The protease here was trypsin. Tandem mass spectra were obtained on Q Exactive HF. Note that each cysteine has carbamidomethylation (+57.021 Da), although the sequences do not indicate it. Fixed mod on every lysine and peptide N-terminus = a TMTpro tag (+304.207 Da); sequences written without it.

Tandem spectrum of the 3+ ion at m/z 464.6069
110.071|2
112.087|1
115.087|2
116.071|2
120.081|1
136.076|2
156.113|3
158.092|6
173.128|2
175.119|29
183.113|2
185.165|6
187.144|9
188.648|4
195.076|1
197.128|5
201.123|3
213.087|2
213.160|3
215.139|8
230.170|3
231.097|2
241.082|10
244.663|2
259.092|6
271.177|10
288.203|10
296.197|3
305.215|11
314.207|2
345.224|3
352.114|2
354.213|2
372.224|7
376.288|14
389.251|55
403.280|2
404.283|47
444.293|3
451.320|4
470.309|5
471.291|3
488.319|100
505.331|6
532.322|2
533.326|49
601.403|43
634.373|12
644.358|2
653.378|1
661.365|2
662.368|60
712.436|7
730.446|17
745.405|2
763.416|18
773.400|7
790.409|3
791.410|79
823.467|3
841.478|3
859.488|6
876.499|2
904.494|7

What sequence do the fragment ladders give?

The 3+ precursor at m/z 464.6069 corresponds to a neutral mass of 1390.799 Da.

y series, C-terminal end first, starting from the mass of water plus a proton (19.018):
y1 175.119: +156.101 = R
y2 288.203: +113.084 = L/I
y3 389.251: +101.048 = T
y4 488.319: +99.068 = V
y5 601.403: +113.084 = L/I
y6 730.446: +129.043 = E
y7 859.488: +129.042 = E
Delta mass, final y ion to intact peptide (MH+): 532.32 = a gap (could be D + L/I, or E + V, or M + P, after taking off the terminal +304.21, in either order)

b series | from N-terminus | start H+ (1.007):
b1 404.283: +403.276 = V with the terminal +304.21
b2 533.326: +129.043 = E
b3 662.368: +129.042 = E
b4 791.410: +129.042 = E
b5 904.494: +113.084 = L/I

The spectrum matches VEEEIVTLR, whose calculated mass is 1390.799 Da. Caveat: nothing in these steps tells L from I.

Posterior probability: 0.99
Peaks accounted for: 112.09 -> imm(R-NH3), 158.09 -> y1-NH3, 173.13 -> VT-CO internal, 175.12 -> y1, 183.11 -> VT-H2O internal, 185.17 -> IV-CO internal, 187.14 -> TL-CO internal, 197.13 -> TL-H2O internal, 201.12 -> VT internal, 213.16 -> IV internal, 215.14 -> TL internal, 231.10 -> EE-CO internal, 241.08 -> EE-H2O internal, 244.66 -> y4^2, 259.09 -> EE internal, 271.18 -> y2-NH3, 288.20 -> y2, 296.20 -> IVT-H2O internal, 305.22 -> cleaved tag, 314.21 -> IVT internal, 372.22 -> y3-NH3, 376.29 -> a1, 389.25 -> y3, 404.28 -> b1, 470.31 -> y4-H2O, 471.29 -> y4-NH3, 488.32 -> y4, 505.33 -> a2, 533.33 -> b2, 601.40 -> y5, 634.37 -> a3, 644.36 -> b3-H2O, 662.37 -> b3, 712.44 -> y6-H2O, 730.45 -> y6, 763.42 -> a4, 773.40 -> b4-H2O, 791.41 -> b4, 841.48 -> y7-H2O, 859.49 -> y7, 876.50 -> a5, 904.49 -> b5